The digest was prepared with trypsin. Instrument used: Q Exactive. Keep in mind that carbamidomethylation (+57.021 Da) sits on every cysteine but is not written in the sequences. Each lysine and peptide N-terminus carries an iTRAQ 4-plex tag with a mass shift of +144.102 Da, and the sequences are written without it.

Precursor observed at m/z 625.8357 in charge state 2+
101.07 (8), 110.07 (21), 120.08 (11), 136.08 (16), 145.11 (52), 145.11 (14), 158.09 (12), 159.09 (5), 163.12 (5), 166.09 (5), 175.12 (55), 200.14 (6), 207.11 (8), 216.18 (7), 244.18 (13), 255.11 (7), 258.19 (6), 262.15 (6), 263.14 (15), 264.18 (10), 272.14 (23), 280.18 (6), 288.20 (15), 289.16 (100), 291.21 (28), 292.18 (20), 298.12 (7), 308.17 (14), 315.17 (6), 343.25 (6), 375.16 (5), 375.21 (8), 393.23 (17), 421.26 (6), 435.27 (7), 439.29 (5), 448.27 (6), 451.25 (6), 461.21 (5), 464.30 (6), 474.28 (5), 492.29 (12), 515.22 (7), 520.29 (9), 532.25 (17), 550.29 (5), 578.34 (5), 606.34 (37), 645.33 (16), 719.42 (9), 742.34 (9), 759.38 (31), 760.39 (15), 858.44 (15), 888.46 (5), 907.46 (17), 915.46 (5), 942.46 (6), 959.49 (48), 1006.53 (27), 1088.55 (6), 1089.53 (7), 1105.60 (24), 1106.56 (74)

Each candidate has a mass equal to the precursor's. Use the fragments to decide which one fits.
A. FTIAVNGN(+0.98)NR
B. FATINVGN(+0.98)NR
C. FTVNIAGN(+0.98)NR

C. b and y ions matched: 7 for A, 6 for B and 13 for C.

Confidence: 98%
Fragment assignments: 120.08: imm. F; 145.11: tag ion; 158.09: y1-NH3; 175.12: y1; 264.18: a1; 272.14: y2-NH3; 289.16: y2; 292.18: b1; 315.17: internal-TVN; 375.21: b2-H2O; 393.23: b2; 461.21: y4; 464.30: a3; 474.28: b3-H2O; 492.29: b3; 515.22: y5-NH3; 532.25: y5; 578.34: a4; 606.34: b4; 645.33: y6; 719.42: b5; 742.34: y7-NH3; 759.38: y7; 858.44: y8; 942.46: y9-NH3; 959.49: y9